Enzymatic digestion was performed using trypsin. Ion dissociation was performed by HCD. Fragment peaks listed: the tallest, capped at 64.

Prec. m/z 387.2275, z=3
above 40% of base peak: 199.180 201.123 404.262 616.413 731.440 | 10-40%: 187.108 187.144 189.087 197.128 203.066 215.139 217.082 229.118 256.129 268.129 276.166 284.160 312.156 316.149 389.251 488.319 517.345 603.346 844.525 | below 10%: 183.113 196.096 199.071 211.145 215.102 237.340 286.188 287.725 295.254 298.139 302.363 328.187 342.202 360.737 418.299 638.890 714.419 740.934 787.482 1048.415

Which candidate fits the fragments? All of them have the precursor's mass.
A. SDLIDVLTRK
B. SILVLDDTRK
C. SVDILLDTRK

SDLIDVLTRK, candidate A.

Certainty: almost certain, 99%
Peak assignments: 203.066 b2+, 286.188 y2-NH3+, 298.139 b3-H2O+, 316.149 b3+, 328.187 int IDV, 342.202 int DLI, 404.262 y3+, 517.345 y4+, 616.413 y5+, 714.419 y6-NH3+, 731.440 y6+, 844.525 y7+